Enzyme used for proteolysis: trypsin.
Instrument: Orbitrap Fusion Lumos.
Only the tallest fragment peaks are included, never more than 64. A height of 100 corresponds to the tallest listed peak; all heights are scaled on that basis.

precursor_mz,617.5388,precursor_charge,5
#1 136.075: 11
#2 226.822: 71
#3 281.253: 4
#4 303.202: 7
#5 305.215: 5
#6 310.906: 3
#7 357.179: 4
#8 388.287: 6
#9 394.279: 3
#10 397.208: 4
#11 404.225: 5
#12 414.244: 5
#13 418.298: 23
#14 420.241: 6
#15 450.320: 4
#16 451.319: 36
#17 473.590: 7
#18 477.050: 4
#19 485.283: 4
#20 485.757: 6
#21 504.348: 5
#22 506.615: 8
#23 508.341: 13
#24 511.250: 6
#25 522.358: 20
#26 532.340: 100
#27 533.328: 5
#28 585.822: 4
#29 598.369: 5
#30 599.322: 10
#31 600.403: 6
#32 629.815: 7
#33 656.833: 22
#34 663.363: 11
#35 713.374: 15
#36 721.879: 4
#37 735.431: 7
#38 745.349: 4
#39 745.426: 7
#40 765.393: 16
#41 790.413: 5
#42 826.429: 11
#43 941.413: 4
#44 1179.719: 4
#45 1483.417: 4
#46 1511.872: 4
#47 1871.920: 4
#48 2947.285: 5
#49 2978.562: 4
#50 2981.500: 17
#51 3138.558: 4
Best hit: [+304.2071]-LDHHYLNDIPGLENPTSEVLAK[+304.2071]
Probability: 0.90
Other possibilities: -
Elemental formula: C126[13C]14H221N31[15N]4O42; Precursor mass error: -0.3 ppm; Explained intensity: 33%; Bonds covered: 10 of 21; Precursor neutral mass: 3082.658 Da; Order taken from the database: L6-N7, P10-G11, L12-L20
Peak identities: {"136.075": "Y immonium", "305.215": "whole tag", "357.179": "internal LEN", "397.208": "internal PGLE", "404.225": "b(4)^2", "418.298": "b(1)", "451.319": "y(1)", "485.757": "b(5)^2", "504.348": "y(2)-H2O", "511.250": "internal PGLEN", "522.358": "y(2)", "533.328": "b(2)", "599.322": "b(7)^2", "656.833": "b(8)^2", "713.374": "b(9)^2", "790.413": "b(11)^2"}